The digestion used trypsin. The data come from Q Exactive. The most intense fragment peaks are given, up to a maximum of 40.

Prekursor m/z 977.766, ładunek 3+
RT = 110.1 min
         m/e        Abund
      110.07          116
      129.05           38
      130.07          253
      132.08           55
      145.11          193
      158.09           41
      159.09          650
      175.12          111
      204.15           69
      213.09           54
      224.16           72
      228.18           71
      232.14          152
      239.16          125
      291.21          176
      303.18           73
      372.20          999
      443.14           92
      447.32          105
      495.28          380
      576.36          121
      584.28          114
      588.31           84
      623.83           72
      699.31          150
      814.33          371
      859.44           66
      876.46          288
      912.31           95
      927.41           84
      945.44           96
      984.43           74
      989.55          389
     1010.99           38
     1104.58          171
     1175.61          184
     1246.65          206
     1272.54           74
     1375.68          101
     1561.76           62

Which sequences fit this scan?
[iTRAQ4plex]-SAS[Phospho]PDDDLGSSNWEAADLGNEERK[iTRAQ4plex] (high)

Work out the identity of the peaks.
cleaved tag	145.11
Imm-W	159.09
a1	204.15
int. PD	213.09
y2^2	224.16
b1	232.14
y1	291.21
b2	303.18
b3-H3PO4	372.20
int. PDDD	443.14
y2	447.32
y7^2	495.28
y3	576.36
b5-H3PO4	584.28
y9^2	588.31
y10^2	623.83
b6-H3PO4	699.31
b7-H3PO4	814.33
y6-NH3	859.44
y6	876.46
b7	912.31
b8-H3PO4	927.41
y16-NH3^2	945.44
b9-H3PO4	984.43
y7	989.55
y8	1104.58
y9	1175.61
y10	1246.65
b12-H3PO4	1272.54
y11	1375.68
y12	1561.76

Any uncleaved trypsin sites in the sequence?
The chain stayed uncut after R23, which makes 1.